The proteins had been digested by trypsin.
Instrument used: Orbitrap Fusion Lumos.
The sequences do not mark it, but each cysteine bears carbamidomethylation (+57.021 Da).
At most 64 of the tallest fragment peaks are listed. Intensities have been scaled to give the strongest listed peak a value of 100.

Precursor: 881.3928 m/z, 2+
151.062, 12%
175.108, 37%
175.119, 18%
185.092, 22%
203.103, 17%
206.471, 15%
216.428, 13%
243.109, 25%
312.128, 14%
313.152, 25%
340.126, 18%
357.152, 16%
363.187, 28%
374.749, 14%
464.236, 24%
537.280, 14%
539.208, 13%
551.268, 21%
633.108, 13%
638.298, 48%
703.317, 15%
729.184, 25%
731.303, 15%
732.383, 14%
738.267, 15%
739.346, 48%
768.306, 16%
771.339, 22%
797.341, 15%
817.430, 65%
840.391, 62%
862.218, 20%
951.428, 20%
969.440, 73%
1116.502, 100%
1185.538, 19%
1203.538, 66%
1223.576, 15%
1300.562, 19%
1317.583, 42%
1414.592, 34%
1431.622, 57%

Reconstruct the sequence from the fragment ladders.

For precursor m/z 881.3928 and charge 2+: neutral mass 1760.771 Da.

Starting from water plus a proton (19.018), the y series reads from the C-terminus:
y? 363.187: +344.169 = a gap of unknown composition
y? 464.236: +101.049 = T
y? 551.268: +87.032 = S
y? 638.298: +87.030 = S
y? 739.346: +101.048 = T
y? 840.391: +101.045 = T
y? 969.440: +129.049 = E
y? 1116.502: +147.062 = F
y? 1203.538: +87.036 = S
y? 1317.583: +114.045 = N
y? 1431.622: +114.039 = N
The whole peptide (MH+) lies 330.16 above the last y ion, matching a gap of unknown composition

Partial sequence: [330.16 Da]NNSFETTSST[344.169 Da].

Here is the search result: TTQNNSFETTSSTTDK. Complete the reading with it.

330.16: TTQ, 330.154 by calculation
344.169: TDK, 344.170 by calculation
Calculated mass 1760.770 Da; observed 1760.771 Da.

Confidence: near certain
Labelled peaks: {"1116.50": "y10", "969.44": "y9", "1203.54": "y11", "840.39": "y8", "1431.62": "y13", "739.35": "y7", "638.30": "y6", "1317.58": "y12", "175.11": "a2", "1414.59": "y13-NH3", "363.19": "y3", "313.15": "b3-H2O", "243.11": "int. QN", "464.24": "y4", "771.34": "y14-H2O++", "185.09": "b2-H2O", "551.27": "y5", "951.43": "y9-H2O", "1300.56": "y12-NH3", "203.10": "b2", "357.15": "int. QNN"}